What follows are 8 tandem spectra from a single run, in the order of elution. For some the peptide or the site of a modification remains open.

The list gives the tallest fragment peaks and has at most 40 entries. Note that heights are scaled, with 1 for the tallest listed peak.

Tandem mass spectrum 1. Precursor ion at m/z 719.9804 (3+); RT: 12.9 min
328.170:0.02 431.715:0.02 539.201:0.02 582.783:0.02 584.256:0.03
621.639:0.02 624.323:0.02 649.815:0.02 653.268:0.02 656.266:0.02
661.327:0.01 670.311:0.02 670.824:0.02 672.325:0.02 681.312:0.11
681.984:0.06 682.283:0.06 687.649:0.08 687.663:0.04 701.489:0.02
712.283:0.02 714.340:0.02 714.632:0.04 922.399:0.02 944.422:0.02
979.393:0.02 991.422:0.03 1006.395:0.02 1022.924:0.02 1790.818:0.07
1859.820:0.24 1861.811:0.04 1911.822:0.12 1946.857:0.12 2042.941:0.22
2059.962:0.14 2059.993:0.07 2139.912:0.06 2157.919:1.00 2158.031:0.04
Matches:
1. LSS[Phospho]GNEENKKEEDNDEIK: more likely than not, 70%
2. LS[Phospho]SGNEENKKEEDNDEIK: less likely, 20%
Ion assignments (top candidate): 584.256 b10++; 653.268 y16+++; 672.325 y11-H2O++; 682.283 y17+++; 979.393 y16++; 991.422 y8+; 1006.395 b17++; 1022.924 y17++; 1790.818 y15+; 1859.820 y16-H3PO4+; 1946.857 y17-H3PO4+; 2157.919 p+

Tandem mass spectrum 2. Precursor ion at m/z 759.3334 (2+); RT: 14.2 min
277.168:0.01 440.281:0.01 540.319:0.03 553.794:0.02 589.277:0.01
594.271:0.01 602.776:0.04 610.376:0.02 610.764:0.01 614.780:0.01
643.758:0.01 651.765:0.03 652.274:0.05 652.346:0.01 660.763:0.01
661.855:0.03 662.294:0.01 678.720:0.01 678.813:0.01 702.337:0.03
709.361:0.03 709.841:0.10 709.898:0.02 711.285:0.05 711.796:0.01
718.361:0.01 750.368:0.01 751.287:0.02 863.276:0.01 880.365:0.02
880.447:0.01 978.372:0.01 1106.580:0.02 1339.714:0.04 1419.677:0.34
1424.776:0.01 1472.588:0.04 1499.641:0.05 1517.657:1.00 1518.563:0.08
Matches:
1. SKPNLPS[Phospho]ESRS[Phospho]R: less likely, 20%
2. SKPNLPS[Phospho]ES[Phospho]RSR: less likely, 20%
3. SKPNLPSES[Phospho]RS[Phospho]R: less likely, 15%
Ion assignments (top candidate): 540.319 b5+; 602.776 y10-H3PO4++; 651.765 y10++; 863.276 y6-H2O+; 880.365 y7-H3PO4+; 1517.657 p+

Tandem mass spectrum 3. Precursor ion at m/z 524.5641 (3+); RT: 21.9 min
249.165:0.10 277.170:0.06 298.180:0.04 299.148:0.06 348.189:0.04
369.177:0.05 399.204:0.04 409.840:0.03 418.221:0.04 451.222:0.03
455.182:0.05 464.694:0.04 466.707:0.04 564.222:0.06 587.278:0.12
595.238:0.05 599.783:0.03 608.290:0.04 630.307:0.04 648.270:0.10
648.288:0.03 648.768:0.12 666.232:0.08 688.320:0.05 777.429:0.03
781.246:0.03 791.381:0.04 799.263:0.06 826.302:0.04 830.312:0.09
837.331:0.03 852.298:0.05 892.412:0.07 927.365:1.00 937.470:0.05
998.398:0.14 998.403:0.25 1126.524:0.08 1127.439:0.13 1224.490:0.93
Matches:
1. IYAPEAPY[Phospho]TSHDK: almost certain, 99%
Modifications: phosphorylation on Y8
Matched intensity: 67%
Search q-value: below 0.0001
Ion assignments: 348.189 b3+; 369.177 internal-APEA; 399.204 y3+; 455.182 y7-H2O++; 564.222 y9++; 587.278 y5+; 648.270 y11++; 648.768 y11++ M+1; 666.232 internal-PY[Phospho]TSH; 830.312 y6+; 927.365 y7+; 998.398 y8+; 1127.439 y9+; 1224.490 y10+

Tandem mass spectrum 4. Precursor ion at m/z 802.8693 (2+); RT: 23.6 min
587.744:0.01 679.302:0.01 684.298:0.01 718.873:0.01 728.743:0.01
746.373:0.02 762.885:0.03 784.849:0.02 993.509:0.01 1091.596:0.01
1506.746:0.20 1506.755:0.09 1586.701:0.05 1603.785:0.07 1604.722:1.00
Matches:
1. RFSGTAVY[Phospho]ENPQR: less likely, 25%
2. RFS[Phospho]GTAVYENPQR: less likely, 20%
3. RFSGT[Phospho]AVYENPQR: less likely, 10%
Ion assignments (top candidate): 1604.722 p+

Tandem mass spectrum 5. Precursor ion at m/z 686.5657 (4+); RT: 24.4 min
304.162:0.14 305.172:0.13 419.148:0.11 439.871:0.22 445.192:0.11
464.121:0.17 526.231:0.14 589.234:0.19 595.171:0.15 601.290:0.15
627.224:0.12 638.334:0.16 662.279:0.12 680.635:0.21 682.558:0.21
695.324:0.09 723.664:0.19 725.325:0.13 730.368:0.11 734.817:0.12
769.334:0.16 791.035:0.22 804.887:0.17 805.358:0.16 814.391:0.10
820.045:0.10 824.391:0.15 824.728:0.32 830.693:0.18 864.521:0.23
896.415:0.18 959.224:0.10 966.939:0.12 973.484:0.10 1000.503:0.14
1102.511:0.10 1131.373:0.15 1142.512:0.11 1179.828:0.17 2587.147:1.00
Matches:
1. GVESSDVHPAPT[Phospho]VQQMSSPKPAEER: about even, 50%
2. GVESSDVHPAPTVQQMSS[Phospho]PKPAEER: less likely, 30%
3. GVESSDVHPAPTVQQMS[Phospho]SPKPAEER: less likely, 5%
Ion assignments (top candidate): 304.162 y2+; 601.290 y5+; 723.664 y19+++; 791.035 y21+++; 820.045 y22+++; 966.939 y17++; 1000.503 y9+; 1142.512 y20++; 2587.147 y23+

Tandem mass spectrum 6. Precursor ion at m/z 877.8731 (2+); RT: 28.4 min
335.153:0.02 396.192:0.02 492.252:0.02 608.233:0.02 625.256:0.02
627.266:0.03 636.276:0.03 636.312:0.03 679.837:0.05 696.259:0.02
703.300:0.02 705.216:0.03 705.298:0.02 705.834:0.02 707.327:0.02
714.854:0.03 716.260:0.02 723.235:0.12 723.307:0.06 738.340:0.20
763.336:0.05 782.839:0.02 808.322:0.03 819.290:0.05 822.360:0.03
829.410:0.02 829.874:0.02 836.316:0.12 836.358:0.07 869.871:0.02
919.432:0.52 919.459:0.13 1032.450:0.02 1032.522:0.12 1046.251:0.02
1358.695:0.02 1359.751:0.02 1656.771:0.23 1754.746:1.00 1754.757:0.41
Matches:
1. NDS[Phospho]PTQIPVSSDVC[Carbamidomethyl]R: almost certain, 99%
Modifications: phosphorylation on S3 and carbamidomethylation on C14
Matched intensity: 67%
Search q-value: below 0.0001
Ion assignments: 335.153 y2+; 625.256 b6-H3PO4+; 636.276 y5+; 679.837 y12++; 705.216 b6-H2O+; 705.298 y6-H2O+; 723.235 b6+; 723.307 y6+; 738.340 b7-H3PO4+; 763.336 y13++; 808.322 a7+; 819.290 b7-NH3+; 836.316 b7+; 919.432 y8+; 1032.450 b9+; 1032.522 y9+; 1358.695 y12+; 1754.746 p+

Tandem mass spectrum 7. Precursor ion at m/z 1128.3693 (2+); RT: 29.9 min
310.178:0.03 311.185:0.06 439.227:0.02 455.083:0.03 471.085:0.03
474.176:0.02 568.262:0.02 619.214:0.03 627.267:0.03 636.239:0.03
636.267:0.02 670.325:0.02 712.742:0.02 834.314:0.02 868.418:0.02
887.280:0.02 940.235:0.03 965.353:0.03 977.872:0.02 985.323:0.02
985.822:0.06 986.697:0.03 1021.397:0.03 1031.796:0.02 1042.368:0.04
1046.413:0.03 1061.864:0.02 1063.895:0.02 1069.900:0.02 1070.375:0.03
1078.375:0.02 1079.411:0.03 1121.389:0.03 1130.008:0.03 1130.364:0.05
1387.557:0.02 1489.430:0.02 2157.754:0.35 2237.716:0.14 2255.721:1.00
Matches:
1. GDNWYS[Phospho]EDEDT[Phospho]DTEEYK: more likely than not, 65%
2. GDNWYS[Phospho]EDEDTDT[Phospho]EEYK: less likely, 20%
Ion assignments (top candidate): 310.178 y2+; 439.227 y3+; 568.262 y4+; 619.214 b5-NH3+; 636.239 b5+; 834.314 b7-H3PO4+; 965.353 y7+; 985.323 y14++; 1078.375 b9-H3PO4+; 1489.430 b12-H3PO4+; 2255.721 p+

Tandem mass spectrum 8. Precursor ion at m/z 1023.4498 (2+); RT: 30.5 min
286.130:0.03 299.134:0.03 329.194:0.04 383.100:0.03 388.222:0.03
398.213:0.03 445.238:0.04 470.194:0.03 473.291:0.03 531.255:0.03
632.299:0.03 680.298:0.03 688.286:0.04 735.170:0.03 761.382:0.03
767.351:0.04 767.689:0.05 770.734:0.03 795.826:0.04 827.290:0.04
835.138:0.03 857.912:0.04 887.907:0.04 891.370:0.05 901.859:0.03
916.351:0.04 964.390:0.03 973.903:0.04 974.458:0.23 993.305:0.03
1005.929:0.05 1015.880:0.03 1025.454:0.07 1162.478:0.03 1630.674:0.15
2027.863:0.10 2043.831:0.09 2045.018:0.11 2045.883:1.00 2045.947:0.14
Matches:
1. SQSLPNSLDY[Phospho]TQTSDPGR: less likely, 20%
2. SQSLPNSLDYT[Phospho]QTSDPGR: less likely, 20%
3. SQSLPNS[Phospho]LDYTQTSDPGR: less likely, 15%
Ion assignments (top candidate): 329.194 y3+; 531.255 y5+; 632.299 y6+; 974.458 p-H3PO4++; 1630.674 y14+; 2045.883 p+

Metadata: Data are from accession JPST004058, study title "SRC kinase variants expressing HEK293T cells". The biological source of the sample is Homo sapiens. Sample details: strain: HEK293T; material: cell lysate; extract: TiO2 phosphopeptide enrichment. The digestion used trypsin.